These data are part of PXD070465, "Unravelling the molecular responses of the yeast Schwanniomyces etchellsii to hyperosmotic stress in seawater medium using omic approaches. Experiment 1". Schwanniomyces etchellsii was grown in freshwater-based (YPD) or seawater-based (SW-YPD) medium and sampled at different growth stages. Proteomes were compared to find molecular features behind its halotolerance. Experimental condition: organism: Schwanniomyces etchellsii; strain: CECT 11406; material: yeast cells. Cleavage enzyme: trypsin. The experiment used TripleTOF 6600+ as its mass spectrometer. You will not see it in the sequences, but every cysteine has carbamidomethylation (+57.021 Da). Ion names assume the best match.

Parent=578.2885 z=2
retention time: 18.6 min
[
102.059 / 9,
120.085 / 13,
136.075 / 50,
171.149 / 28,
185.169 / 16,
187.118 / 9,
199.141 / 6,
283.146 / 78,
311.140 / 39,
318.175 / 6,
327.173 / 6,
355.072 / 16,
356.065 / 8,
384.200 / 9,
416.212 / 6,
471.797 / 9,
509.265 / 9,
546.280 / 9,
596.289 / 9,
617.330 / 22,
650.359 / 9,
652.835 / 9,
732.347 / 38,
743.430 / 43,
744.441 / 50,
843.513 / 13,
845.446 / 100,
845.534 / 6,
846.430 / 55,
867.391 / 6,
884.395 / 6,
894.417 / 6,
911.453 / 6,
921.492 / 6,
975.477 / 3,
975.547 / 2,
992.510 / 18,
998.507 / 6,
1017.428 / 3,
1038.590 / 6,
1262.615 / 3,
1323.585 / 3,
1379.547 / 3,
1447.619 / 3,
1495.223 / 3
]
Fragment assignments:
318.18 → y3
546.28 → y5
617.33 → y6
732.35 → y7
845.45 → y8
992.51 → y9
311.14 → b2
975.48 → y9-NH3
283.15 → a2
136.08 → imm Y
Putative IDs:
1) YFIDAVENGK [firm, 99%]
Precursor error: +1.4 ppm | Bond coverage: 6 of 9 | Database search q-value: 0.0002 | Measured neutral mass: 1154.562 Da | Order not shown by the fragments: V6-E7, N8-K10